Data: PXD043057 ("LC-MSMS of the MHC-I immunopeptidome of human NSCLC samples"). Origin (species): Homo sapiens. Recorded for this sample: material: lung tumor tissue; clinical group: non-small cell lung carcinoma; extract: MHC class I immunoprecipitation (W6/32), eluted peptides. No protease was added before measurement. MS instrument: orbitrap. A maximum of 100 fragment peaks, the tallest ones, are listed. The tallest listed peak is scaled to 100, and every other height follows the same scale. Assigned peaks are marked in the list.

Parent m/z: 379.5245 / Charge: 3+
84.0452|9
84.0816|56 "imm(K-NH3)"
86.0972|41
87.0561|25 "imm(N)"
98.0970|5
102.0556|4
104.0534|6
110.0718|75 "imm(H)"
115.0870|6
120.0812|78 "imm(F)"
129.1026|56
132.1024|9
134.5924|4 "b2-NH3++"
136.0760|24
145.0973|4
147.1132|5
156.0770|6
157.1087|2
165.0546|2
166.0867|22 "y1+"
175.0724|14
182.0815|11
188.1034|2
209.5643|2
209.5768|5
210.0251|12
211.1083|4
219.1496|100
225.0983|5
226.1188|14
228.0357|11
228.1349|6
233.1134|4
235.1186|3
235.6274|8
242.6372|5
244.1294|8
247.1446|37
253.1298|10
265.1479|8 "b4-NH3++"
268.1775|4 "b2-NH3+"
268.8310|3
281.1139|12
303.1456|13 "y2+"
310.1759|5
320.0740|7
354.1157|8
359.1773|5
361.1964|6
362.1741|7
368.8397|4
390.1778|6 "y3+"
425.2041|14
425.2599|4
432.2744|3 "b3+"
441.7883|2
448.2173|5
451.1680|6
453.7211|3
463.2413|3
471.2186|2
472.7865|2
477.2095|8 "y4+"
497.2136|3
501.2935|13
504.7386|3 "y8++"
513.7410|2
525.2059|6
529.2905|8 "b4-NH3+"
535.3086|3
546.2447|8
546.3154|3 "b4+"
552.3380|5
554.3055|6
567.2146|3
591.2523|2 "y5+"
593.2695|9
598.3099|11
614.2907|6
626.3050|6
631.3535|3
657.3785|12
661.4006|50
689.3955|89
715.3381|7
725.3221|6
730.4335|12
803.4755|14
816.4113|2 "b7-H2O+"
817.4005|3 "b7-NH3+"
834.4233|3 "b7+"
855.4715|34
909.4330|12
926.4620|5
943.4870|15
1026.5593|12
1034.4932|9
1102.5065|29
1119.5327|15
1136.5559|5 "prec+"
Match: KRFNNSSHF
Estimated confidence: 0.99
Modifications: none
Calculated monoisotopic mass: 1135.5523 Da
Precursor mass error: -0.5 ppm
Cleavages seen: 7 of 8
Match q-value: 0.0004
Organism: Homo sapiens
Stretches of unproven order: R2-F3